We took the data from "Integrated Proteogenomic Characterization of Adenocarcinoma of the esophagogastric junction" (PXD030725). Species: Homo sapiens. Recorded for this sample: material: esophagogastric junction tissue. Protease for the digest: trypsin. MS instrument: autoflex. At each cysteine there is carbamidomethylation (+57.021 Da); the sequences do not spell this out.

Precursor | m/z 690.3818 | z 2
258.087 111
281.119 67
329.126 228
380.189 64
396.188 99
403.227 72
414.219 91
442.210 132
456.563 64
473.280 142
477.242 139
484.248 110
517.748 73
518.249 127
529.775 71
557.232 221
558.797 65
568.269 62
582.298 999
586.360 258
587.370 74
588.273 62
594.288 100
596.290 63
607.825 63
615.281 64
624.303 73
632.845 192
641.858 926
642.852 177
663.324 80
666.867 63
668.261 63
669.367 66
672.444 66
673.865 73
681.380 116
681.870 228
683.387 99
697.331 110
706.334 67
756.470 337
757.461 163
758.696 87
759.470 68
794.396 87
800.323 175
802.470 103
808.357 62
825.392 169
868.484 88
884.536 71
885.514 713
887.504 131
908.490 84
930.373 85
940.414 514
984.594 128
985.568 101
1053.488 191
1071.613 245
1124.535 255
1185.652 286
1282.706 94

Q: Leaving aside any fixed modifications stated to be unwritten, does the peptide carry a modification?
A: Negative.

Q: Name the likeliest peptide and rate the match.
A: PPNSVEGLLNALR - 99%

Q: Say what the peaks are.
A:
m/z 641.858: y12^2
m/z 885.514: y8
m/z 756.470: y7
m/z 1185.652: y11
m/z 586.360: y5
m/z 1071.613: y10
m/z 681.870: prec-NH3^2
m/z 632.845: y12-H2O^2
m/z 473.280: y4
m/z 477.242: b5-H2O
m/z 984.594: y9
m/z 681.380: prec-H2O^2
m/z 396.188: b4
m/z 1282.706: y12
m/z 868.484: y8-NH3
m/z 794.396: b8
m/z 624.303: b6

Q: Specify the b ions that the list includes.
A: b4, b6 and b8.

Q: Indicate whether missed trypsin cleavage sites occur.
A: No site was missed.